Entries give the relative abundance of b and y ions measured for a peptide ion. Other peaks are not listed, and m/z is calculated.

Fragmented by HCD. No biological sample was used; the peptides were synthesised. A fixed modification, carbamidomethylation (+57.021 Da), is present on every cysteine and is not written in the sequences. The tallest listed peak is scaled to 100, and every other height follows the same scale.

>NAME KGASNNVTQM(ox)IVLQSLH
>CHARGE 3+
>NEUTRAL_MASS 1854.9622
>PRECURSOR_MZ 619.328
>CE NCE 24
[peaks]
<p m="156.077" h="27"/> <y1>, <p m="269.161" h="3"/> <y2>, <p m="286.643" h="2"/> <b6++>, <p m="299.171" h="3"/> <y5++>, <p m="336.177" h="9"/> <b7++>, <p m="348.706" h="3"/> <y6++>, <p m="356.193" h="14"/> <y3>, <p m="386.701" h="14"/> <b8++>, <p m="405.248" h="2"/> <y7++>, <p m="450.730" h="11"/> <b9++>,
<p m="458.236" h="2"/> <b5>, <p m="478.765" h="10"/> <y8++>, <p m="484.251" h="21"/> <y4>, <p m="524.248" h="100"/> <b10++>, <p m="542.795" h="10"/> <y9++>, <p m="572.279" h="24"/> <b6>, <p m="580.790" h="26"/> <b11++>, <p m="593.318" h="8"/> <y10++>, <p m="597.336" h="62"/> <y5>, <p m="630.324" h="12"/> <b12++>,
<p m="671.347" h="28"/> <b7>, <p m="686.866" h="2"/> <b13++>, <p m="696.404" h="67"/> <y6>, <p m="772.395" h="21"/> <b8>, <p m="809.488" h="27"/> <y7>, <p m="864.441" h="3"/> <y16++>, <p m="900.453" h="22"/> <b9>, <p m="956.523" h="19"/> <y8>, <p m="1047.489" h="17"/> <b10>, <p m="1084.582" h="3"/> <y9>,
<p m="1160.573" h="4"/> <b11>

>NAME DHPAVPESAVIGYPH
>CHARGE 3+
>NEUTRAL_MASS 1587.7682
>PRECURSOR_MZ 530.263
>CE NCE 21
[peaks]
<p m="156.077" h="19"/> <y1>, <p m="253.093" h="4"/> <b2>, <p m="253.130" h="32"/> <y2>, <p m="293.653" h="22"/> <y5++>, <p m="309.156" h="3"/> <b6++>, <p m="343.187" h="13"/> <y6++>, <p m="373.677" h="3"/> <b7++>, <p m="378.706" h="2"/> <y7++>, <p m="416.193" h="10"/> <y3>, <p m="417.193" h="15"/> <b8++>,
<p m="421.183" h="1"/> <b4>, <p m="422.222" h="1"/> <y8++>, <p m="452.712" h="38"/> <b9++>, <p m="473.214" h="100"/> <y4>, <p m="502.246" h="57"/> <b10++>, <p m="520.251" h="33"/> <b5>, <p m="535.269" h="8"/> <y10++>, <p m="558.788" h="11"/> <b11++>, <p m="586.298" h="88"/> <y5>, <p m="587.299" h="25"/> <b12++>,
<p m="668.830" h="2"/> <b13++>, <p m="668.848" h="2"/> <y13++>, <p m="685.367" h="24"/> <y6>, <p m="746.347" h="10"/> <b7>, <p m="756.404" h="4"/> <y7>, <p m="833.379" h="8"/> <b8>, <p m="843.436" h="5"/> <y8>, <p m="904.416" h="48"/> <b9>, <p m="1003.484" h="29"/> <b10>

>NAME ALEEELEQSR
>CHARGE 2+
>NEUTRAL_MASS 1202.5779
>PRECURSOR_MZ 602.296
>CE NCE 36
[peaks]
<p m="175.119" h="18"/> <y1>, <p m="185.128" h="61"/> <b2>, <p m="262.151" h="20"/> <y2>, <p m="314.171" h="12"/> <b3>, <p m="316.672" h="1"/> <y5++>, <p m="390.210" h="45"/> <y3>, <p m="443.214" h="4"/> <b4>, <p m="519.252" h="60"/> <y4>, <p m="572.256" h="3"/> <b5>, <p m="632.336" h="70"/> <y5>,
<p m="761.379" h="67"/> <y6>, <p m="890.421" h="89"/> <y7>, <p m="1019.464" h="100"/> <y8>, <p m="1132.548" h="1"/> <y9>

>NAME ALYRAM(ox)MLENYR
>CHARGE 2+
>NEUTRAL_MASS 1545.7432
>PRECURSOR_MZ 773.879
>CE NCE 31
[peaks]
<p m="175.119" h="100"/> <y1>, <p m="185.128" h="26"/> <b2>, <p m="338.182" h="15"/> <y2>, <p m="452.225" h="96"/> <y3>, <p m="504.293" h="42"/> <b4>, <p m="575.330" h="9"/> <b5>, <p m="581.268" h="25"/> <y4>, <p m="686.823" h="9"/> <b11++>, <p m="694.352" h="30"/> <y5>, <p m="825.392" h="45"/> <y6>,
<p m="853.406" h="15"/> <b7>, <p m="966.490" h="12"/> <b8>, <p m="972.428" h="16"/> <y7>, <p m="1043.465" h="26"/> <y8>, <p m="1095.533" h="27"/> <b9>, <p m="1209.575" h="19"/> <b10>, <p m="1372.639" h="7"/> <b11>

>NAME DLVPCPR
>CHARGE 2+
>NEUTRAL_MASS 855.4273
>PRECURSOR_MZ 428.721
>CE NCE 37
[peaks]
<p m="175.119" h="10"/> <y1>, <p m="229.118" h="36"/> <b2>, <p m="265.131" h="13"/> <y4++>, <p m="272.172" h="22"/> <y2>, <p m="432.202" h="12"/> <y3>, <p m="529.255" h="100"/> <y4>, <p m="628.324" h="13"/> <y5>

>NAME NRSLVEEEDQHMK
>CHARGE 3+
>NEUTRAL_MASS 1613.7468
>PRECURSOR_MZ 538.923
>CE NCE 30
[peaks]
<p m="147.113" h="18"/> <y1>, <p m="236.137" h="3"/> <b4++>, <p m="271.151" h="2"/> <b2>, <p m="278.153" h="15"/> <y2>, <p m="329.652" h="3"/> <y5++>, <p m="350.193" h="2"/> <b6++>, <p m="358.183" h="10"/> <b3>, <p m="394.174" h="2"/> <y6++>, <p m="415.212" h="16"/> <y3>, <p m="458.695" h="6"/> <y7++>,
<p m="471.267" h="100"/> <b4>, <p m="523.216" h="6"/> <y8++>, <p m="543.271" h="11"/> <y4>, <p m="570.336" h="86"/> <b5>, <p m="658.298" h="29"/> <y5>, <p m="669.308" h="8"/> <b11++>, <p m="699.378" h="48"/> <b6>, <p m="787.340" h="29"/> <y6>, <p m="828.421" h="21"/> <b7>, <p m="916.383" h="24"/> <y7>,
<p m="957.464" h="3"/> <b8>, <p m="1045.426" h="26"/> <y8>, <p m="1072.491" h="8"/> <b9>, <p m="1200.549" h="3"/> <b10>

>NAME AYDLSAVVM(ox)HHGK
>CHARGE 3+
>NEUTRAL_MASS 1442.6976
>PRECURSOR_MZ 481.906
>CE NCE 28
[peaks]
<p m="147.113" h="11"/> <y1>, <p m="204.134" h="7"/> <y2>, <p m="235.108" h="19"/> <b2>, <p m="341.193" h="5"/> <y3>, <p m="350.135" h="13"/> <b3>, <p m="412.216" h="4"/> <y7++>, <p m="447.734" h="6"/> <y8++>, <p m="478.252" h="7"/> <y4>, <p m="491.250" h="37"/> <y9++>, <p m="547.792" h="19"/> <y10++>,
<p m="605.306" h="100"/> <y11++>, <p m="625.287" h="6"/> <y5>, <p m="686.838" h="21"/> <y12++>, <p m="724.356" h="15"/> <y6>, <p m="823.424" h="9"/> <y7>, <p m="894.461" h="6"/> <y8>, <p m="981.493" h="8"/> <y9>

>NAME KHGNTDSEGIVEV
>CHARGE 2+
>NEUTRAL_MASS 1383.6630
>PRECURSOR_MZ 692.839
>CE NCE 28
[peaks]
<p m="118.086" h="5"/> <y1>, <p m="247.129" h="25"/> <y2>, <p m="266.161" h="5"/> <b2>, <p m="323.183" h="1"/> <b3>, <p m="346.197" h="23"/> <y3>, <p m="435.191" h="2"/> <b8++>, <p m="437.226" h="2"/> <b4>, <p m="463.702" h="35"/> <b9++>, <p m="520.244" h="100"/> <b10++>, <p m="538.273" h="3"/> <b5>,
<p m="569.778" h="84"/> <b11++>, <p m="634.299" h="80"/> <b12++>, <p m="653.300" h="9"/> <b6>, <p m="740.332" h="3"/> <b7>, <p m="869.375" h="9"/> <b8>, <p m="926.396" h="35"/> <b9>, <p m="1039.480" h="76"/> <b10>, <p m="1138.549" h="48"/> <b11>, <p m="1267.591" h="3"/> <b12>

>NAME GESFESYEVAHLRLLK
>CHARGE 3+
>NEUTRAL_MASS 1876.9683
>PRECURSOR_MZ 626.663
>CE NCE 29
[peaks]
<p m="147.113" h="4"/> <y1>, <p m="187.071" h="33"/> <b2>, <p m="260.197" h="2"/> <y2>, <p m="274.103" h="8"/> <b3>, <p m="373.281" h="2"/> <y3>, <p m="390.266" h="2"/> <y6++>, <p m="421.172" h="1"/> <b4>, <p m="425.785" h="2"/> <y7++>, <p m="475.319" h="4"/> <y8++>, <p m="529.382" h="4"/> <y4>,
<p m="539.840" h="6"/> <y9++>, <p m="621.372" h="14"/> <y10++>, <p m="642.466" h="5"/> <y5>, <p m="664.888" h="49"/> <y11++>, <p m="729.409" h="66"/> <y12++>, <p m="779.525" h="8"/> <y6>, <p m="802.943" h="37"/> <y13++>, <p m="846.459" h="100"/> <y14++>, <p m="850.562" h="12"/> <y7>, <p m="949.631" h="6"/> <y8>,
<p m="1078.673" h="4"/> <y9>, <p m="1241.736" h="2"/> <y10>, <p m="1328.769" h="2"/> <y11>, <p m="1457.811" h="1"/> <y12>

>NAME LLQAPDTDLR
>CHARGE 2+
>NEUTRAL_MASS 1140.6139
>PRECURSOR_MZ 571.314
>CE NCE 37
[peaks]
<p m="175.119" h="13"/> <y1>, <p m="227.175" h="18"/> <b2>, <p m="288.203" h="100"/> <y2>, <p m="355.234" h="15"/> <b3>, <p m="358.682" h="19"/> <y6++>, <p m="403.230" h="3"/> <y3>, <p m="426.271" h="2"/> <b4>, <p m="504.278" h="30"/> <y4>, <p m="619.305" h="11"/> <y5>, <p m="716.357" h="72"/> <y6>,
<p m="787.394" h="37"/> <y7>, <p m="915.453" h="18"/> <y8>, <p m="1028.537" h="2"/> <y9>

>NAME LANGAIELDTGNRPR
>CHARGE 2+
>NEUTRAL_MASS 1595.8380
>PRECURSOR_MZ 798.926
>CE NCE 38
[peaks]
<p m="175.119" h="60"/> <y1>, <p m="185.128" h="18"/> <b2>, <p m="272.172" h="66"/> <y2>, <p m="356.193" h="31"/> <b4>, <p m="427.230" h="10"/> <b5>, <p m="464.752" h="18"/> <y8++>, <p m="649.844" h="12"/> <y12++>, <p m="700.385" h="100"/> <y6>, <p m="706.866" h="18"/> <y13++>, <p m="742.384" h="14"/> <y14++>,
<p m="928.496" h="15"/> <y8>, <p m="1057.538" h="44"/> <y9>

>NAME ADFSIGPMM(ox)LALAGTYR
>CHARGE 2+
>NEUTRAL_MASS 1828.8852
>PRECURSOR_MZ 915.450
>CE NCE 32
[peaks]
<p m="175.119" h="8"/> <y1>, <p m="187.071" h="12"/> <b2>, <p m="334.140" h="17"/> <b3>, <p m="338.182" h="4"/> <y2>, <p m="421.172" h="25"/> <b4>, <p m="496.251" h="28"/> <y4>, <p m="506.268" h="9"/> <y9++>, <p m="567.289" h="32"/> <y5>, <p m="620.315" h="27"/> <y11++>, <p m="648.826" h="6"/> <y12++>,
<p m="680.373" h="26"/> <y6>, <p m="705.368" h="7"/> <y13++>, <p m="751.410" h="60"/> <y7>, <p m="864.494" h="39"/> <y8>, <p m="1142.570" h="6"/> <y10>, <p m="1239.622" h="34"/> <y11>, <p m="1296.644" h="100"/> <y12>, <p m="1409.728" h="10"/> <y13>